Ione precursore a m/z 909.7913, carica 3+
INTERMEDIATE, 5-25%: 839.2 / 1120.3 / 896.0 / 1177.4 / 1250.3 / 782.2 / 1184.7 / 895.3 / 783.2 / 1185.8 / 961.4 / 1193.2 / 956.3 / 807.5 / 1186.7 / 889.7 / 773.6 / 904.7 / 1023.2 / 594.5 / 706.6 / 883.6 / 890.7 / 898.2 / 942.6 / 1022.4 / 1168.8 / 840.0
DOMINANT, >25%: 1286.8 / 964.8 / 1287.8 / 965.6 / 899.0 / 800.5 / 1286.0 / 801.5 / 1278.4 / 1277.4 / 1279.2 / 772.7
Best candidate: [+229.1629]-NNNIDAAIENIENMLTSENK[+229.1629] and a sodium ion in place of a proton (+21.982 Da), position not fixed by the fragments
Estimated probability: 40%
Precursor neutral mass: 2726.352 Da
Peak annotations:
| m/z | ion |
|---|---|
| 807.5 | y_5 |
| 964.8 | y_15²⁺ |
| 1022.4 | y_16²⁺ |
| 800.5 | b_5 |
| 942.6 | b_7 |
| 1184.7 | b_9 |
| 782.2 | b_12²⁺ |
| 839.2 | b_13²⁺ |
| 904.7 | b_14²⁺ |
| 961.4 | b_15²⁺ |
| 801.5 | b_5 iso1 |
| 1185.8 | b_9 iso1 |

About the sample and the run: The biological source of the sample is Homo sapiens. Proteolysis was carried out with trypsin. These are CID spectra acquired on Orbitrap Fusion Lumos. Fragments were measured at unit resolution, so match them within 0.5 m/z.